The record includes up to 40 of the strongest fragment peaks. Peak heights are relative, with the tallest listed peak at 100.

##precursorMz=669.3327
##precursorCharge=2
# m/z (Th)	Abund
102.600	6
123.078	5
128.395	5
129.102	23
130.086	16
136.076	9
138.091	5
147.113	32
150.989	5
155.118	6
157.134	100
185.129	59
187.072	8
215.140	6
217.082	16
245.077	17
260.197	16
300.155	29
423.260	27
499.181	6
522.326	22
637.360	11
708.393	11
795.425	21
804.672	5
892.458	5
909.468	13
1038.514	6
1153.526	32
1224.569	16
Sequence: LADENSADVYLK
Est. probability: 99%
Monoisotopic mass: 1336.6511 Da | Precursor mass error: -0.2 ppm | Matched intensity: 84% | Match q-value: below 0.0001 | Order not shown by the fragments: none
Ion assignments: {"147.113": "y(1) +K", "260.197": "y(2) +L", "423.260": "y(3) +Y", "522.326": "y(4) +V", "637.360": "y(5) +D", "708.393": "y(6) +A", "795.425": "y(7) +S", "909.468": "y(8) +N", "1038.514": "y(9) +E", "1224.569": "y(11) +AD", "185.129": "b(2) +LA", "300.155": "b(3) +D", "129.102": "y(1)-H2O", "130.086": "y(1)-NH3", "157.134": "a(2)", "187.072": "int(AD)", "217.082": "int(DE-CO)", "245.077": "int(DE)", "136.076": "imm. Y"}

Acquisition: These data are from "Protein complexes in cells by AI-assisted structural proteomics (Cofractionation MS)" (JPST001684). Taxon: Bacillus subtilis subsp. subtilis str. 168. Experimental condition: strain: 168. Proteins were subjected to digestion with trypsin. Instrument: Q Exactive.